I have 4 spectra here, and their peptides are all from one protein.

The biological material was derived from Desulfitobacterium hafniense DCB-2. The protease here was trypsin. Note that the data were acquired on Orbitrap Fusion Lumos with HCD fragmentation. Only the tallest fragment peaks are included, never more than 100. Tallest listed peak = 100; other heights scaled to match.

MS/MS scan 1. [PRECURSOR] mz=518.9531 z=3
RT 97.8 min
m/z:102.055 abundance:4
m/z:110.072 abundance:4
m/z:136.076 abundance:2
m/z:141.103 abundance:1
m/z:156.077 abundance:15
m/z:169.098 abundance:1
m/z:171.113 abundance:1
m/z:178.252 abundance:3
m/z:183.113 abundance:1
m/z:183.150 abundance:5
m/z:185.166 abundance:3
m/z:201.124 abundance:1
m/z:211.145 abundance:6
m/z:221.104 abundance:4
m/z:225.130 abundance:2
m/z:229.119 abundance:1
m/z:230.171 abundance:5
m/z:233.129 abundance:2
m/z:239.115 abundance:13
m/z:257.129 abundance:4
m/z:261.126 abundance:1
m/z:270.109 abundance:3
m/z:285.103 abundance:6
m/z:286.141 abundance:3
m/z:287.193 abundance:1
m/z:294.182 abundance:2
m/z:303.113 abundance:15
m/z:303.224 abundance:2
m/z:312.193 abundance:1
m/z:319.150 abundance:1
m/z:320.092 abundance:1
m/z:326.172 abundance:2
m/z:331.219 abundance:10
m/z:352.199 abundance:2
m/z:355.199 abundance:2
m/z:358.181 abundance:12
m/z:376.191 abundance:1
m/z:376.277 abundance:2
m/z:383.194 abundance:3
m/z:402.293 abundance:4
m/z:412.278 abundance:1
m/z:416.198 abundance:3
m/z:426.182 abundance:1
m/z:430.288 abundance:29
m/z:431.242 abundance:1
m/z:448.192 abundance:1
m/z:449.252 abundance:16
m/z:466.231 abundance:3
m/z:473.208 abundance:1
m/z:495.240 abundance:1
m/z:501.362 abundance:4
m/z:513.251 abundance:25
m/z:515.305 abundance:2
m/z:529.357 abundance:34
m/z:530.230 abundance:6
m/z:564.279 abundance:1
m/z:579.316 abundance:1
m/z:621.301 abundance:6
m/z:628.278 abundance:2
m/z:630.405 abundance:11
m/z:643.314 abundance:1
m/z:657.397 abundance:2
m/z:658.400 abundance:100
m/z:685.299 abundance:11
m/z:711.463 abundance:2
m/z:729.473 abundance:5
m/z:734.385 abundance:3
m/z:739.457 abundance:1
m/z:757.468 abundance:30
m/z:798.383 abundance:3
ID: [+229.1629]-TVVEVIGDPLM[+15.9949]H
Confidence in the match: almost certain, 99%
Marked peaks: b4 at 658.400, b3 at 529.357, b5 at 757.468, b2 at 430.288, y4 at 513.251, y4-CH4SO at 449.252, y1 at 156.077, y2 at 303.113, y2-CH4SO at 239.115, internal PLM[+15.9949] at 358.181, a4 at 630.405, y6 at 685.299, b1 at 331.219, y6-CH4SO at 621.301, y2-H2O at 285.103, internal PL at 211.145, a5 at 729.473, tag ion at 230.171, internal PL-CO at 183.150, immonium E at 102.055, a2 at 402.293, immonium H at 110.072, a3 at 501.362, y4 2+ at 257.129, internal IGDP at 383.194, y3 at 416.198, internal GDP at 270.109, y7-CH4SO at 734.385, internal IGD at 286.141, y7 at 798.383, y5 at 628.278, y3-CH4SO at 352.199, y4-CH4SO 2+ at 225.130, internal DPL at 326.172, a1 at 303.224, b2-H2O at 412.278, b5-H2O at 739.457, internal VE-CO at 201.124, y4-H2O at 495.240, internal IG at 171.113, y5-CH4SO at 564.279, internal VE at 229.119, internal LM[+15.9949] at 261.126, internal DPLM[+15.9949] at 473.208

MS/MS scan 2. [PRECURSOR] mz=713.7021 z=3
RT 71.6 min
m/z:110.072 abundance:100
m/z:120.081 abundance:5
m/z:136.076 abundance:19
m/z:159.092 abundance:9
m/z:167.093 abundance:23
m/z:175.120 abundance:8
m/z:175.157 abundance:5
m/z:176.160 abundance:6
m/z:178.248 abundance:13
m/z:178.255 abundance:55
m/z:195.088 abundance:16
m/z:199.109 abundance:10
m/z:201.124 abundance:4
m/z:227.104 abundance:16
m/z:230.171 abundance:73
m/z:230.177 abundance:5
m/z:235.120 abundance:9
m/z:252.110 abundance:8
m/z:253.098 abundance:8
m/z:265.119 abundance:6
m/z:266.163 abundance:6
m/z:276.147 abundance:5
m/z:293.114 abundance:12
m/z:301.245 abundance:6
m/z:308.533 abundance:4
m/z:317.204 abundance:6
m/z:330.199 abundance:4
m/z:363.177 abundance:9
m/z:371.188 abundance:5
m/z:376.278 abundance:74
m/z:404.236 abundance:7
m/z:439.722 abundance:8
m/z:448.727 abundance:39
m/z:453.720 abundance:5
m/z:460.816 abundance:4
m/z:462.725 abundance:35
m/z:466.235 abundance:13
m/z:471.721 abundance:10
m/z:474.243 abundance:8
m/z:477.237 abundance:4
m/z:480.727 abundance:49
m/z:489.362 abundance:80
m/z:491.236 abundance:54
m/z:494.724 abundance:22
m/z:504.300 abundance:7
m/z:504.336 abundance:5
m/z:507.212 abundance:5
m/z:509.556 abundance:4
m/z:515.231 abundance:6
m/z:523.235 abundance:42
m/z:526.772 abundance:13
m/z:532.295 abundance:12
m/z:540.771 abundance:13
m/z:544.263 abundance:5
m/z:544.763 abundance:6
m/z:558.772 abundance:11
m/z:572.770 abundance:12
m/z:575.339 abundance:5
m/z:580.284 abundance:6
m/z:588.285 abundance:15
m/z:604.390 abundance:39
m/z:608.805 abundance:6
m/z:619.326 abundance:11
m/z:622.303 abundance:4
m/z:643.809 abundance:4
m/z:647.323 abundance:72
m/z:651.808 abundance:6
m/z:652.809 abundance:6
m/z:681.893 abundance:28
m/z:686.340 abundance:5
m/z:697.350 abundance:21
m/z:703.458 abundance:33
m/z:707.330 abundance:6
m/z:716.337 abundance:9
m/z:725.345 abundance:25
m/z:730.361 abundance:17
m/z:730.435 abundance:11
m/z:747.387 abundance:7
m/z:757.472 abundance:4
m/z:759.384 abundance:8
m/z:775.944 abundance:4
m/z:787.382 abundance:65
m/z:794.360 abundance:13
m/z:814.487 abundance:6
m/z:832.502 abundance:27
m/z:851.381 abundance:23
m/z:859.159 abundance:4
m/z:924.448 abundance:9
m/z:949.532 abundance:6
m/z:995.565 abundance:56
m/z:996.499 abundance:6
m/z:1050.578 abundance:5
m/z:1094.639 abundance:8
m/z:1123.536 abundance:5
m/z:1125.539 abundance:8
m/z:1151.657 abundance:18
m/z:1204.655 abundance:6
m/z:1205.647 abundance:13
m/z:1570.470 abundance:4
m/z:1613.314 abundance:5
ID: [+229.1629]-SSQDM[+15.9949]GHGVYQ[+0.9840]VDIK[+229.1629]
Confidence in the match: almost certain, 99%
Marked peaks: immonium H at 110.072, y2 at 489.362, y1 at 376.278, tag ion at 230.171, b4 at 647.323, b6-CH4SO at 787.382, y6 at 995.565, b8 2+ at 523.235, y3 at 604.390, y4 at 703.458, y5 at 832.502, internal GH-CO at 167.093, b6 at 851.381, b7 2+ at 494.724, immonium Y at 136.076, y8 at 1151.657, b5-CH4SO at 730.361, internal GH at 195.088, b5 at 794.360, internal YQ[+0.9840] at 293.114, b3 at 532.295, b9 2+ at 572.770, a4 at 619.326, b7-CH4SO at 924.448, internal GHG at 252.110, y7 at 1094.639, b2 at 404.236, a3 at 504.300, y5-H2O at 814.487, internal YQ[+0.9840]-CO at 265.119, b1 at 317.204, internal YQ[+0.9840]VD at 507.212

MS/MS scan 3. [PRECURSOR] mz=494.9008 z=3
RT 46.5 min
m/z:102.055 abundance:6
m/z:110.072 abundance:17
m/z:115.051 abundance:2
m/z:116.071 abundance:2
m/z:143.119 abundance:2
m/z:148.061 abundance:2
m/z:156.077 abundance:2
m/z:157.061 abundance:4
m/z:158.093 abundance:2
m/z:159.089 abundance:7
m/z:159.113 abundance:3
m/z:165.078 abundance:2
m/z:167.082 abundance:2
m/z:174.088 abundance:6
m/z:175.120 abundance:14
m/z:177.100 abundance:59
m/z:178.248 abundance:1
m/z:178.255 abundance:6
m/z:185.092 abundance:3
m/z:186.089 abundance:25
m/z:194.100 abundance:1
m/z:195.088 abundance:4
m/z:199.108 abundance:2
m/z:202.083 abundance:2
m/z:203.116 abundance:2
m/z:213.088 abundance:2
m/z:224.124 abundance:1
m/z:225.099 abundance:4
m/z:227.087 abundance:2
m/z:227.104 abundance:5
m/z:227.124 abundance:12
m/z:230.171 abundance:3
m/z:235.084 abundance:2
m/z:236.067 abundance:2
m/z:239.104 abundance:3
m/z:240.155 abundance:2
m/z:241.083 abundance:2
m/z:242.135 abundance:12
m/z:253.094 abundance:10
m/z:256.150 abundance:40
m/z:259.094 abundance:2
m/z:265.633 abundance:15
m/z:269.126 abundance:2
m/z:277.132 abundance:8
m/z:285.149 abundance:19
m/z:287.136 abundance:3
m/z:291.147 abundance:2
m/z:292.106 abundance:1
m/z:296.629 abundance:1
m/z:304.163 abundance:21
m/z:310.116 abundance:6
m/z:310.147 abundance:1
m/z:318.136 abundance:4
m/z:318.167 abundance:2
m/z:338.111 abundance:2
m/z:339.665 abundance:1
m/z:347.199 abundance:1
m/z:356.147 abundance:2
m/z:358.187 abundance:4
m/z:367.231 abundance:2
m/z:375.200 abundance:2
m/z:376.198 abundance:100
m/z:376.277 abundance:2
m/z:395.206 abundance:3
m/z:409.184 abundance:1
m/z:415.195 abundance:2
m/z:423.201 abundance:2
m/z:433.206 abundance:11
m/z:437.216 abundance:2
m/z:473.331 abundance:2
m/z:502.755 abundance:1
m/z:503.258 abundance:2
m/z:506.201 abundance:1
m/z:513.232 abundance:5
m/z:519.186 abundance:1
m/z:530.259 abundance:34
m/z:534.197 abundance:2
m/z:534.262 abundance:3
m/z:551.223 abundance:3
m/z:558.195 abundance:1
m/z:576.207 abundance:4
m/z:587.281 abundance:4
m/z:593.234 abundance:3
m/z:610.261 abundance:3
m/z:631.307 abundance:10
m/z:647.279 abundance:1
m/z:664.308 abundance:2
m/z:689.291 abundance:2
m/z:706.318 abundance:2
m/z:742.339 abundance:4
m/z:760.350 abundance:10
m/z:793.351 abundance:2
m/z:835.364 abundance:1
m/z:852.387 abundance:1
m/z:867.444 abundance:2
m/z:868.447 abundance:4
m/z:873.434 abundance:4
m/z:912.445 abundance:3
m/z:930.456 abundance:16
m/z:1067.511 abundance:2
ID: NSVDHGIETPEER
Confidence in the match: almost certain, 99%
Marked peaks: y4 at 530.259, y2 at 304.163, immonium H at 110.072, y8 at 930.456, y4 2+ at 265.633, y1 at 175.120, y3 at 433.206, y6 at 760.350, y5 at 631.307, a2 at 174.088, immonium E at 102.055, internal DHG at 310.116, y4-NH3 at 513.232, y6-H2O at 742.339, y7 at 873.434, y2-NH3 at 287.136, b6 at 610.261, y8-H2O at 912.445, y9 2+ at 534.262, b6-NH3 at 593.234, y1-NH3 at 158.093, b2 at 202.083, y3-H2O at 415.195, internal PEE at 356.147, internal DHGI at 423.201, y9 at 1067.511, y7 2+ at 437.216, b7-NH3 at 706.318, b8 at 852.387, b8-NH3 at 835.364, b6-H2O 2+ at 296.629, internal VDHG at 409.184

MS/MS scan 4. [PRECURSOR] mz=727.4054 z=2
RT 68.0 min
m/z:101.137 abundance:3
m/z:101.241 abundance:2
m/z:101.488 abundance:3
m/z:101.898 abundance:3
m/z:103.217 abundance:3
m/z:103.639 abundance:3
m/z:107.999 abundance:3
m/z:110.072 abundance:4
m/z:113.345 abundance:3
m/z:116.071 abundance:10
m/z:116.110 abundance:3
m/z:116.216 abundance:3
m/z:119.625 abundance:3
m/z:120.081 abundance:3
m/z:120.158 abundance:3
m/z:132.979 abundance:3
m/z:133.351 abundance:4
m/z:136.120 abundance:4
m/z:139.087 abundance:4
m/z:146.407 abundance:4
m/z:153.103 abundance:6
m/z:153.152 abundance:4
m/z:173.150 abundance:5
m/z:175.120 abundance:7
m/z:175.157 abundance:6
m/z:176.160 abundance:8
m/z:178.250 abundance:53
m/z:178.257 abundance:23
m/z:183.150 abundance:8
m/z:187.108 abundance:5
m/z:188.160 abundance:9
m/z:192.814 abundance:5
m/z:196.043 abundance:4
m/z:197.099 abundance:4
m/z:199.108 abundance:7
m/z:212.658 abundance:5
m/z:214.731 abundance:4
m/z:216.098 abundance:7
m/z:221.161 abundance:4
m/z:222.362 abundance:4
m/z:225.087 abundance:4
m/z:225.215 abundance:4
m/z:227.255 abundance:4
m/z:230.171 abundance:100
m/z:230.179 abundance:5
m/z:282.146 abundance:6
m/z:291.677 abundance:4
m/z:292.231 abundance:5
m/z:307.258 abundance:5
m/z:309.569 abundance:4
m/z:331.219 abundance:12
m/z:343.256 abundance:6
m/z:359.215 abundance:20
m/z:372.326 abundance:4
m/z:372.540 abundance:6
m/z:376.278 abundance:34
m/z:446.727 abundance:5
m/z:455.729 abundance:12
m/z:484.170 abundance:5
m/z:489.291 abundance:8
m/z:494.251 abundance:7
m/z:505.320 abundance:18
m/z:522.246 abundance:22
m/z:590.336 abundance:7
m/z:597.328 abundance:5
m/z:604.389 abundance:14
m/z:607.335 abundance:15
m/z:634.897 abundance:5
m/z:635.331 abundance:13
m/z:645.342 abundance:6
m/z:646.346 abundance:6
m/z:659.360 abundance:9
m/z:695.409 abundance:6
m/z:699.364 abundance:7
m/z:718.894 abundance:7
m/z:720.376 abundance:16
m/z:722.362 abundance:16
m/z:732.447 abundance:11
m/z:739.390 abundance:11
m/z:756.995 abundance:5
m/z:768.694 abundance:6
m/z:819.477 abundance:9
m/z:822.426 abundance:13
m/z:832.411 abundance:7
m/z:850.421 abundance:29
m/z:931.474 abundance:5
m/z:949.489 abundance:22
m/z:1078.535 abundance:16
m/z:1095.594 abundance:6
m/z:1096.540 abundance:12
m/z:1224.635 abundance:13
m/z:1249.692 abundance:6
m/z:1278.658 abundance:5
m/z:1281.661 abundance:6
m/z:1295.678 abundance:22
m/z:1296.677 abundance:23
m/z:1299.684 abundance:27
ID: [+229.1629]-EM[+31.9898]LSQVEK[+229.1629]
Confidence in the match: highly likely, 90%
Marked peaks: tag ion at 230.171, y1 at 376.278, b5 at 850.421, b2 at 522.246, b6 at 949.489, b1 at 359.215, y2 at 505.320, b7 at 1078.535, b4 at 722.362, a3 at 607.335, y3 at 604.389, a5 at 822.426, b3 at 635.331, a1 at 331.219, y4 at 732.447, y5 at 819.477, prec-NH3 2+ at 718.894, b5-H2O at 832.411, a2 at 494.251, y7 at 1095.594, b6-H2O at 931.474

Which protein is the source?
Chemotaxis protein CheA (Dhaf_4155, B8FTS1).

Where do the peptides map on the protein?
EMLSQVEK (108-115), SSQDMGHGVYQVDIK (175-189), TVVEVIGDPLMH (444-455), NSVDHGIETPEER (459-471).

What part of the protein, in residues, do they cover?
In residues: 48 of 729, or 7%.